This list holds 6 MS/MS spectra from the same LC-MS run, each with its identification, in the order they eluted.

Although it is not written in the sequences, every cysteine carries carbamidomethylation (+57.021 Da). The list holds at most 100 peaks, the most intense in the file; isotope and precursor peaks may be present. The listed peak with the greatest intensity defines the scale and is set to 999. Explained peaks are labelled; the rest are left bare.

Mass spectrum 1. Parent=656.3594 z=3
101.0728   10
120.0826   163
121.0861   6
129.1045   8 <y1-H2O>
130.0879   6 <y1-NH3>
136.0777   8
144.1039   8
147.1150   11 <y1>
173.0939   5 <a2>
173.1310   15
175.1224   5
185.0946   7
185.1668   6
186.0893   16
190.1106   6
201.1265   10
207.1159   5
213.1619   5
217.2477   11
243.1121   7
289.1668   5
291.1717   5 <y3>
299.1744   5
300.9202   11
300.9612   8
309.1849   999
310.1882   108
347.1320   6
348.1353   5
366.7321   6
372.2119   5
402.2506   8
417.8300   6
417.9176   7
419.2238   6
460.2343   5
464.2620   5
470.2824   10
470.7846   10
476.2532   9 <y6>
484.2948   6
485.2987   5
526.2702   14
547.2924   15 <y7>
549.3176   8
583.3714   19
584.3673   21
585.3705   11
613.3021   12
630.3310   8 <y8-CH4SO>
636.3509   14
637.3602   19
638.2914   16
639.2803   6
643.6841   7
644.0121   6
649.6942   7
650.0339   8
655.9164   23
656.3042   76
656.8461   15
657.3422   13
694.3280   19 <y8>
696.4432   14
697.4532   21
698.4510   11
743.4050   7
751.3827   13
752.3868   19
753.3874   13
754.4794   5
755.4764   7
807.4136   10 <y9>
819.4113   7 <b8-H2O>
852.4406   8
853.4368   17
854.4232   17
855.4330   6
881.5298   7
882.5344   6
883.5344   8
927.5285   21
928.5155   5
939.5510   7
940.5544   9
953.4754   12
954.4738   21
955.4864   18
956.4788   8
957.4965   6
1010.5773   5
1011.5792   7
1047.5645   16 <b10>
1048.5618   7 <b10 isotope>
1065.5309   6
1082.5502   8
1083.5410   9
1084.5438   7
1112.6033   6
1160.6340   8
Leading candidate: EAVIHTEGPLLIM[Oxidation]AGAGSGK
P(correct): 0.90
Competing matches: none
PTMs: oxidation on M13 | Order taken from the database: E1-L10, G15-G17, S18-G19

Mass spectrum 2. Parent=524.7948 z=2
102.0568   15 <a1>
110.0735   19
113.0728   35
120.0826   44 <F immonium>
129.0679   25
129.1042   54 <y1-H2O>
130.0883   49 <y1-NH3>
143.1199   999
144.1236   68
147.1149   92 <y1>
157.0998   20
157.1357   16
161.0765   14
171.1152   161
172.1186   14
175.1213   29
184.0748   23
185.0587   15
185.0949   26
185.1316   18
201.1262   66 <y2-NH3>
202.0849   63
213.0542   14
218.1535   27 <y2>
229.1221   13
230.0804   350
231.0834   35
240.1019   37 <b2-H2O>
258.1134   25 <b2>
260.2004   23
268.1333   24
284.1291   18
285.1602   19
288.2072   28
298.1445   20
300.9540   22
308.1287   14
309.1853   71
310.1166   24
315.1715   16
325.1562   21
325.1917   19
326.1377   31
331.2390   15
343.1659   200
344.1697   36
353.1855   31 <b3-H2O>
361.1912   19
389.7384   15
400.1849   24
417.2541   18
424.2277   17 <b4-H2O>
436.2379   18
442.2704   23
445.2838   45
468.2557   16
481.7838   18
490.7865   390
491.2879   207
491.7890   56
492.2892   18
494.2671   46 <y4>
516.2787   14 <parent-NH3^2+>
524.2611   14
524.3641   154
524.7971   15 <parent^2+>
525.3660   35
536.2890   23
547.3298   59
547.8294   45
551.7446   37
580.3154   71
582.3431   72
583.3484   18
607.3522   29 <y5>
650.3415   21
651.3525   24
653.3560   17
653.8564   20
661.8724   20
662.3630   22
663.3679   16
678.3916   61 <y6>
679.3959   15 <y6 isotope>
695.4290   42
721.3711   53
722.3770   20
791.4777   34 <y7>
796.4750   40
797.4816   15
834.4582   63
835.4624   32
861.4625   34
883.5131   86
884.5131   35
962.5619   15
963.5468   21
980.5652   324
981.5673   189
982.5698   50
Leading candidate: EQIAIFEAK
P(correct): 0.90
Competing matches: none
PTMs: none | Order taken from the database: E1-Q2, F6-E7

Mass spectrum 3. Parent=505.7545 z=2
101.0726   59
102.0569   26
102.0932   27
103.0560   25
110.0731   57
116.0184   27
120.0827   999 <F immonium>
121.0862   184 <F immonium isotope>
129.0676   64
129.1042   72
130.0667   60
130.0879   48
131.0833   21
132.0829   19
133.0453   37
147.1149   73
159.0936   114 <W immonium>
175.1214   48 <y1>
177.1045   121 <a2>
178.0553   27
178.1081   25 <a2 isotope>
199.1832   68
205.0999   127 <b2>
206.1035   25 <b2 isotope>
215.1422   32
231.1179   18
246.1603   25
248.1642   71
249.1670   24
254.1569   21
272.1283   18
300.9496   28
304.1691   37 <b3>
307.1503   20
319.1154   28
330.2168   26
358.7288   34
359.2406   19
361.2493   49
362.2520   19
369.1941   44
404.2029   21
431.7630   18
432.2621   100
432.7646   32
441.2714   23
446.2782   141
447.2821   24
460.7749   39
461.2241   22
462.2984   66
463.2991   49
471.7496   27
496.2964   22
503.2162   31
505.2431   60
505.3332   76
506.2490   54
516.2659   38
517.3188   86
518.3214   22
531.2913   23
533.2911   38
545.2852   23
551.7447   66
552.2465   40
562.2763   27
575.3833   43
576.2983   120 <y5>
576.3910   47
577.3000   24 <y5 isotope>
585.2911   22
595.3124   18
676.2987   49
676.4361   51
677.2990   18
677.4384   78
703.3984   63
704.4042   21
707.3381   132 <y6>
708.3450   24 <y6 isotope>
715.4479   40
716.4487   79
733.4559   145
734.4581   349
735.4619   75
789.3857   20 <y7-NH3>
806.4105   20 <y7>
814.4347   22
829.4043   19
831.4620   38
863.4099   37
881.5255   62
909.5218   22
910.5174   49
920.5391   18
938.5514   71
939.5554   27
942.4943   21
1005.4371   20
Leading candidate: FGVMAGSWR
P(correct): 0.98
Competing matches: none
PTMs: none | Order taken from the database: F1-G2, A5-W8
Probable second peptide in the scan: AGFGTLTLTK, 2+, precursor 504.80. Ions: b2 129.0676, y1 147.1149, y2 248.1642, y3 361.2493, y4 462.2984, y5 575.3833, y6 676.4361, y7 733.4559

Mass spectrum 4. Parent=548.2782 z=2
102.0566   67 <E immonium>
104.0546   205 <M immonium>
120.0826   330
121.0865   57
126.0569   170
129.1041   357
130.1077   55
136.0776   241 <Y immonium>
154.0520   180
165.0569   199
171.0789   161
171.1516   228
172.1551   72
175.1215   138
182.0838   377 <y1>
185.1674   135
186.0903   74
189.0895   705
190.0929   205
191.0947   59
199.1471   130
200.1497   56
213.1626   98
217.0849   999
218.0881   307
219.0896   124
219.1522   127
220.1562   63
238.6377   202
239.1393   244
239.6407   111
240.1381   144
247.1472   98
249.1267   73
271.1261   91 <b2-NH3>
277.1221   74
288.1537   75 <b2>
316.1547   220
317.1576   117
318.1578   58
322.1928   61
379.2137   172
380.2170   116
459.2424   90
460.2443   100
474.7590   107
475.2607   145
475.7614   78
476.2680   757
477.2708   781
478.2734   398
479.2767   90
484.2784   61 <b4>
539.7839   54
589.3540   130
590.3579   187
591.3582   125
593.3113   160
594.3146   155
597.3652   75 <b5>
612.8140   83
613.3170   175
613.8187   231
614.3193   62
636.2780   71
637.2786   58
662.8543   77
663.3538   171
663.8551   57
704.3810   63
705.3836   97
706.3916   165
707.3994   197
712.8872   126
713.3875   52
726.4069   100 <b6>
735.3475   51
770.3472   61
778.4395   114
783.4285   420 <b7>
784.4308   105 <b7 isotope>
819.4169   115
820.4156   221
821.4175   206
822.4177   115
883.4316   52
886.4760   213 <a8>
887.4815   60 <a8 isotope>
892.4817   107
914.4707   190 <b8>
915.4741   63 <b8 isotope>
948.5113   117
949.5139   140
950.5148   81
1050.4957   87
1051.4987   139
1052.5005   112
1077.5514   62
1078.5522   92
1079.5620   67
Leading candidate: MRPVLEGMY
P(correct): 0.90
Competing matches: none
PTMs: none | Order taken from the database: M1-R2, P3-V4

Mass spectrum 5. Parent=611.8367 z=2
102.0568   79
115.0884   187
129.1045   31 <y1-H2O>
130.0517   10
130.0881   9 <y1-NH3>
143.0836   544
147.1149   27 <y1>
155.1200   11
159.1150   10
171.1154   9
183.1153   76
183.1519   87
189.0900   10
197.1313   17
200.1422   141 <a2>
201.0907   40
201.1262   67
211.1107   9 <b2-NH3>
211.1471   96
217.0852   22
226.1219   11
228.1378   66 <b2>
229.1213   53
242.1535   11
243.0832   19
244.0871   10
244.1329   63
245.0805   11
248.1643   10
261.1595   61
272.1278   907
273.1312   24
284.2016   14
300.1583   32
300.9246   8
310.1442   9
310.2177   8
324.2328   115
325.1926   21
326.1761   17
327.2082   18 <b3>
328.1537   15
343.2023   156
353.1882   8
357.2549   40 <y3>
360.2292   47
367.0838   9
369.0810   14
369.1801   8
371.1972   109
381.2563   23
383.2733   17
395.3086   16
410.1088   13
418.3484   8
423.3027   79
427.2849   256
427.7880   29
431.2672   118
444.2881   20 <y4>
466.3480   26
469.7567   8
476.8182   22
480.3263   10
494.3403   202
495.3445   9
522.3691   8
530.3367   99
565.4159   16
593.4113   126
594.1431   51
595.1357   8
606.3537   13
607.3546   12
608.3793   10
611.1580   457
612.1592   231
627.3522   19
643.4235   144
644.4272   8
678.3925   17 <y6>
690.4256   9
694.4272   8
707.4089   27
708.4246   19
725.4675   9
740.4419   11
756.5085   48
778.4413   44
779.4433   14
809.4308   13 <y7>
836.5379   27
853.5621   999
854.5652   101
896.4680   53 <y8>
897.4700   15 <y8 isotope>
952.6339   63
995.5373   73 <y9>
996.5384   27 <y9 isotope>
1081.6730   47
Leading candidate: NIVSMAYSPLK
P(correct): 0.90
Competing matches: none
PTMs: none | Order taken from the database: N1-I2, A6-Y7, P9-L10
Probable second peptide in the scan: AAEVPIIVAVNK, 2+, precursor 612.38. Ions: b2 143.0836, y2 261.1595, b3 272.1278, y3 360.2292, b4 371.1972, y4 431.2672, y5 530.3367, y6 643.4235, b7 694.4272, y7 756.5085, y8 853.5621, y9 952.6339, y10 1081.6730

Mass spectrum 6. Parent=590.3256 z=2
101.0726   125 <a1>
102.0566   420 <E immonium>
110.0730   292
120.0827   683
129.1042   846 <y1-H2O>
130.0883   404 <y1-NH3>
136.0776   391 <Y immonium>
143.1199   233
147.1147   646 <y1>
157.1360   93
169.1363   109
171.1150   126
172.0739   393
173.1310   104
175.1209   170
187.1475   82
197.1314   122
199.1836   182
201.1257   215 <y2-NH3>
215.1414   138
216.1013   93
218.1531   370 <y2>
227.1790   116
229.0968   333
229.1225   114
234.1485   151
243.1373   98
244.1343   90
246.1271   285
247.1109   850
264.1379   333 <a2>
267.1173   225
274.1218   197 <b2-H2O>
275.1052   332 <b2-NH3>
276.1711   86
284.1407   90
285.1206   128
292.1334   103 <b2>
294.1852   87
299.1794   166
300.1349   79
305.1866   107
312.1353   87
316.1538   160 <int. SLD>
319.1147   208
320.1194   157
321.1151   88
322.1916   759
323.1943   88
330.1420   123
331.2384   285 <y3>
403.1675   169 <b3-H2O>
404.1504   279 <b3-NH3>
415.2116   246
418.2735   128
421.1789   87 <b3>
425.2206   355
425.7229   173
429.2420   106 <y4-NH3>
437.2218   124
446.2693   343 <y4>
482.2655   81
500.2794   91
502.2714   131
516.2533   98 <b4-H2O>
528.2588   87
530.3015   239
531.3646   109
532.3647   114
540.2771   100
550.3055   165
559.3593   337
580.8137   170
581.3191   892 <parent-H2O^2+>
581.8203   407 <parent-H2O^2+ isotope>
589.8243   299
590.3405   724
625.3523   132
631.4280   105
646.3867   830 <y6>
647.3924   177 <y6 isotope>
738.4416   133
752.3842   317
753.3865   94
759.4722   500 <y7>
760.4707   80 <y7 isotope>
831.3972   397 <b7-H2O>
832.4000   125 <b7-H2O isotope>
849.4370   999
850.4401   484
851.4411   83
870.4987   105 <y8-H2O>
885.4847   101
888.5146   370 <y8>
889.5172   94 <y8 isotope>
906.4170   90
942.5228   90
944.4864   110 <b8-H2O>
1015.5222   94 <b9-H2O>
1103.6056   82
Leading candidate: QYELSLDLAK
P(correct): 0.99
Competing matches: none
PTMs: none | Order taken from the database: Q1-Y2, S5-L6

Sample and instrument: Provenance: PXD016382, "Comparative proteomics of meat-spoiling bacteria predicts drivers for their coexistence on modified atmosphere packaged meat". Conditions of this sample: material: bacterial cells; medium: meat simulation medium; time: exponential growth phase. Protein cleavage by trypsin. Run on Q Exactive HF-X, fragmented with HCD.